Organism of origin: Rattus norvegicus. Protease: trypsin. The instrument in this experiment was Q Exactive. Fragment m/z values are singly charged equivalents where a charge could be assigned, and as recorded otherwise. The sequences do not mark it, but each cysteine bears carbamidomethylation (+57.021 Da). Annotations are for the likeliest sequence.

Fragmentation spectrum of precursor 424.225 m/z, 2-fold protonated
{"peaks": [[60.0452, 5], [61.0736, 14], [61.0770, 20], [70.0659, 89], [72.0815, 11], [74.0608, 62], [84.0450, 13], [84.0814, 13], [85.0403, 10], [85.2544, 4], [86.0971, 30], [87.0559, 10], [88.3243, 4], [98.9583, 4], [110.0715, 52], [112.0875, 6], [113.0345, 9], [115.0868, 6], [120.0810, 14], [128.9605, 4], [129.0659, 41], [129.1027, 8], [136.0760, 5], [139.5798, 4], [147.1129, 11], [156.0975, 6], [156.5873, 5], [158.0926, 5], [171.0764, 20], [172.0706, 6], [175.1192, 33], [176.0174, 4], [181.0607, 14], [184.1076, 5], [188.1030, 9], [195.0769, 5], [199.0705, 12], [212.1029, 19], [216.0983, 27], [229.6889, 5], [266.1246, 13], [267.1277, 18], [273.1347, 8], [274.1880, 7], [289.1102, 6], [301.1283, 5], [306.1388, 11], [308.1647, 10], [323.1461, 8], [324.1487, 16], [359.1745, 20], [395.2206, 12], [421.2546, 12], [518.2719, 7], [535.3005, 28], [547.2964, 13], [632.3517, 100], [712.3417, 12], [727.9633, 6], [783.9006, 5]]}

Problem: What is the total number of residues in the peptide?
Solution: Number of residues: 7.

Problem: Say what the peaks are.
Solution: 175.12 y1 +R | 274.19 y2 +V | 421.25 y3 +F | 535.30 y4 +N | 632.35 y5 +P | 216.10 b2 +TN | 158.09 y1-NH3 | 518.27 y4-NH3 | 308.16 y5-NH3²⁺ | 199.07 b2-NH3 | 74.06 a1 | 188.10 a2 | 184.11 NP-CO internal | 212.10 NP internal | 359.17 PNF internal | 70.07 imm P | 72.08 imm V | 87.06 imm N | 112.09 imm R-NH3 | 120.08 imm F

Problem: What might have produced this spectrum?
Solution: {"TNPNFVR": 0.98}